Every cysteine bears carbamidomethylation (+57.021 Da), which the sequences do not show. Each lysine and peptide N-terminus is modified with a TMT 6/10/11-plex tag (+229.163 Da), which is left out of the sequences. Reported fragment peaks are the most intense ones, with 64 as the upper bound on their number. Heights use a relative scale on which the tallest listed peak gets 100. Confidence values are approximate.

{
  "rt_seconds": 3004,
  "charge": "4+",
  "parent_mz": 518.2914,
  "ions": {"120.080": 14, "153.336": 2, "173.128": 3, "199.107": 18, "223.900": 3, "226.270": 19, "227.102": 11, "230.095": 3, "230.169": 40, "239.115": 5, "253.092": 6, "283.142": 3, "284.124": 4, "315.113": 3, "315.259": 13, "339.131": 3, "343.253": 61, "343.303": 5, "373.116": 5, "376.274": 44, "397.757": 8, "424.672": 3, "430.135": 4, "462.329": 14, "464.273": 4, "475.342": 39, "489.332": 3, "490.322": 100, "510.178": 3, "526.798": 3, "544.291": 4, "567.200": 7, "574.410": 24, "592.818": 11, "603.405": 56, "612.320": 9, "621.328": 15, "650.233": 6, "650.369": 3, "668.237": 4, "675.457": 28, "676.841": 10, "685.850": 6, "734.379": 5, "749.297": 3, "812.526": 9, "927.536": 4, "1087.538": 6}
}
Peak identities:
  376.274 y(1)
  475.342 y(2)
  574.410 y(3)
  675.457 y(4)
  927.536 y(6)
  464.273 y(6)++
  544.291 y(7)++
  592.818 y(8)++
  621.328 y(9)++
  685.850 y(10)++
  734.379 y(11)++
  343.253 b(1)
  490.322 b(2)
  603.405 b(3)
  397.757 y(5)-H2O++
  612.320 y(9)-H2O++
  676.841 y(10)-H2O++
  315.259 a(1)
  462.329 a(2)
  199.107 internal-PE-CO
  227.102 internal-PE
  239.115 internal-HT
  253.092 internal-DH
  284.124 internal-PEG
  315.113 internal-GPC
  373.116 internal-PCD
  430.135 internal-GPCD
  510.178 internal-PCDH
  120.080 imm. F
  230.169 whole tag
Leading candidate: LFLPEGPCDHTVVK 99%
PTMs: only the fixed ones
Molecular formula: C89[13C]8H154N20[15N]2O25S
Error: -1.0 ppm
Bond coverage: 12 of 13
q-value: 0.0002
Protein's organism: Homo sapiens

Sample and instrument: In terms of species, the sample is from Homo sapiens. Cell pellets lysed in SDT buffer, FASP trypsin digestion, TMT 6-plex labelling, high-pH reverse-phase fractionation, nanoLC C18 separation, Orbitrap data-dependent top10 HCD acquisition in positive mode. Conditions of this sample: strain: SaOS-2; material: osteosarcoma cells; tmt mix: MST4 overexpression and empty vector control, three replicates each. The digesting enzyme was trypsin. The peptide ions were fragmented by HCD; the mass spectrometer was Orbitrap Fusion.